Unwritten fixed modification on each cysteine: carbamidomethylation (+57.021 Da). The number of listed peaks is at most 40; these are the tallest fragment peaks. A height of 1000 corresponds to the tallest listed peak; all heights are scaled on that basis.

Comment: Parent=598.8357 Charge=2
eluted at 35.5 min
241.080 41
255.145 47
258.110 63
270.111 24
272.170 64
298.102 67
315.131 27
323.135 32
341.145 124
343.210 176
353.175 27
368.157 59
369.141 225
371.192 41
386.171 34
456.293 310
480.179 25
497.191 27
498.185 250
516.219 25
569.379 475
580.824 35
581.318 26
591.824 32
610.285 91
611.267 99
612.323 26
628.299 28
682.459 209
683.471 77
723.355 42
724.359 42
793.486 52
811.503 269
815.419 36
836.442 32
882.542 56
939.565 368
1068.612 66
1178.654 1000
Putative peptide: QEGAELLLAPR
Match confidence: secure, 99%
Other possibilities: -
PTMs: none
Formula: C52H89N15O17
Calculated mass: 1195.6561 Da
Precursor error: +0.6 ppm
Share of listed intensity explained: 67%
Cleavages seen: 9 of 10
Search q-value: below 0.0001
Protein's organism: Caulobacter vibrioides
Observed mass: 1195.657 Da
Order not shown by the fragments: P10-R11
Peak labels:
- 272.170: y2
- 343.210: y3
- 456.293: y4
- 569.379: y5
- 682.459: y6
- 811.503: y7
- 882.542: y8
- 939.565: y9
- 1068.612: y10
- 258.110: b2
- 315.131: b3
- 386.171: b4
- 628.299: b6
- 255.145: y2-NH3
- 793.486: y7-H2O
- 241.080: b2-NH3
- 298.102: b3-NH3
- 368.157: b4-H2O
- 369.141: b4-NH3
- 498.185: b5-NH3
- 610.285: b6-H2O
- 611.267: b6-NH3
- 724.359: b7-NH3
- 371.192: int GAEL

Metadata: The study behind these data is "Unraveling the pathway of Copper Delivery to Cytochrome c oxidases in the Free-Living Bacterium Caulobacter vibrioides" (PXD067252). The sample derives from Caulobacter vibrioides NA1000. Sample details: strain: NA1000; material: whole cells. Proteolysis: trypsin. Spectra from timsTOF Pro.